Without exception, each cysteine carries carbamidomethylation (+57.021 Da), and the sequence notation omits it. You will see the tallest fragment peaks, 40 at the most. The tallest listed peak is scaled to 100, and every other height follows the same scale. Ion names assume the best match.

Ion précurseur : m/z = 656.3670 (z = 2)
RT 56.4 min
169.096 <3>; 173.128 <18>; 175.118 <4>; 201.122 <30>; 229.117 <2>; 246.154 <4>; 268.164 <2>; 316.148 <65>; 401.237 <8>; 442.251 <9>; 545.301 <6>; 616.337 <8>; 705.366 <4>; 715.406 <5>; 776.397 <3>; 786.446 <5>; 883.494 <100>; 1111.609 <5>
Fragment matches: 175.118 y1+ | 246.154 y2+ | 545.301 y5+ | 616.337 y6+ | 715.406 y7+ | 786.446 y8+ | 883.494 y9+ | 442.251 y9++ | 1111.609 y11+ | 201.122 b2+ | 316.148 b3+ | 173.128 a2+ | 169.096 internal PA | 229.117 internal LD | 268.164 internal PAV
Leading candidate: SLDIPAVAGIEAR
Confidence: 0.99
Alternative assignments: nothing close
Monoisotopic mass: 1310.7194 Da; Mass error: +0.0 ppm; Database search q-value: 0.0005; Neutral mass: 1310.719 Da

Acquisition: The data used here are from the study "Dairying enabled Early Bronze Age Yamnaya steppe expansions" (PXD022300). The sample: organism: Homo sapiens; material: dental calculus (ancient). The enzyme used for digestion was trypsin. The instrument used was Q Exactive HF.